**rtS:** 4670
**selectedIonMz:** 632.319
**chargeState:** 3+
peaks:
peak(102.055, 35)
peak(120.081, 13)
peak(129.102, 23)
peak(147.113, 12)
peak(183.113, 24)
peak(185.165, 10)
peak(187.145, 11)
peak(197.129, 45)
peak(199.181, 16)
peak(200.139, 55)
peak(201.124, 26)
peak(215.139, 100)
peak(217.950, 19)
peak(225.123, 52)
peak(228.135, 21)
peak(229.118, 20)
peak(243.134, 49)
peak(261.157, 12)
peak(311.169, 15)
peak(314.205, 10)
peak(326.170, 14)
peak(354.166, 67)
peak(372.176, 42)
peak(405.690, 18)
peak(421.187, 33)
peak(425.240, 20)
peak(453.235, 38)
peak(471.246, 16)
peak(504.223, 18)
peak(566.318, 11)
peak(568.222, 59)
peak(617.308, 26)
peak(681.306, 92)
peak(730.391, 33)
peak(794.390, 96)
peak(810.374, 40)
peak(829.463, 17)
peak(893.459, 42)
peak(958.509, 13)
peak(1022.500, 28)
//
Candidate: NLTVILSDASAPGEGEH(cam)K
Probability: 25%
Could also be: NLTVILSDASAPGEGE(cam)HK 5%; NLTVILSDASAPGE(cam)GEHK 5%
The fragments leave the site open.
Observed mass: 1893.935 Da
Annotation (top candidate):
147.113 y1
810.374 y7
405.690 y7 2+
228.135 b2
129.102 y1-H2O
311.169 b3-H2O
200.139 a2
102.055 imm. E

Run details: Organism(s): Homo sapiens. Recorded for this sample: material: CD4+ T helper cells (TH0 culture); treatment: UV crosslinking; extract: oligo-dT RNA interactome capture eluate, RNase treated. Proteins were proteolysed with trypsin. Fragmentation was carried out by HCD, with Q Exactive HF as the instrument.